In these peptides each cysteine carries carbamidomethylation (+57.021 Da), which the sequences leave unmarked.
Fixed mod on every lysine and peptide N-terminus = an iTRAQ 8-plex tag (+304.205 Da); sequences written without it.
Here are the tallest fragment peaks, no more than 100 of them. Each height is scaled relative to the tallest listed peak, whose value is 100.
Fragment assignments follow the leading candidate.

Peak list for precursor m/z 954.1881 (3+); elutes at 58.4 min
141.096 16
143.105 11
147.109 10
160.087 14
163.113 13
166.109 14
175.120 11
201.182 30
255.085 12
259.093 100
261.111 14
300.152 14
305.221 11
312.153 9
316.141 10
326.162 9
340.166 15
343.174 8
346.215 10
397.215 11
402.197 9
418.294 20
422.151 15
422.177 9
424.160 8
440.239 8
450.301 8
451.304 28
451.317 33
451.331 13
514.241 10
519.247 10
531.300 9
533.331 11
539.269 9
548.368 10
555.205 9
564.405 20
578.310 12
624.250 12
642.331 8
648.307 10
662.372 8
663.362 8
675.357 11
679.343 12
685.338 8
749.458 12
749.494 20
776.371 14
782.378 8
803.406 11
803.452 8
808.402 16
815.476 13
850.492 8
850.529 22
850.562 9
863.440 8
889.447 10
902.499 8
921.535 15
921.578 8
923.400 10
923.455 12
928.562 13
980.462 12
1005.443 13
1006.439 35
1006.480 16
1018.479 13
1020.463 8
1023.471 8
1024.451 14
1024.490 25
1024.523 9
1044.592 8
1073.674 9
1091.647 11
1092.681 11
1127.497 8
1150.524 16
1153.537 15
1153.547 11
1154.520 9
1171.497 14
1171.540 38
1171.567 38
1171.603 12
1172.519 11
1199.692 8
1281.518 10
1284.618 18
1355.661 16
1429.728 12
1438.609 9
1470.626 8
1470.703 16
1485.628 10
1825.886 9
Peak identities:
ion	m/z
y1	451.317
y2	564.405
y4	749.494
y5	850.529
y6	921.578
b3	578.310
b5	808.402
b7	1024.490
b8	1171.540
b9	1284.618
b10	1355.661
b11	1470.703
y8-H2O	1073.674
b7-H2O	1006.480
b8-H2O	1153.537
Assignment: SGETEDTFIADLSVGLATGQIK, 99%
Mods: only the fixed ones
Molecular formula: C111[13C]14H206N30[15N]2O43
Monoisotopic mass: 2859.5327 Da
Precursor error: +3.4 ppm
Explained intensity: 21%
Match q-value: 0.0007
Observed mass: 2859.542 Da

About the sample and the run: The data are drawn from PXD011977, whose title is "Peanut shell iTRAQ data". The sample was taken from Arachis hypogaea. Recorded for this sample: run type: fraction series; material: shell; extract: high-pH reversed-phase peptide fraction; itraq channels: mixed treatment conditions. Proteolytic enzyme: trypsin. Instrument | TripleTOF 5600.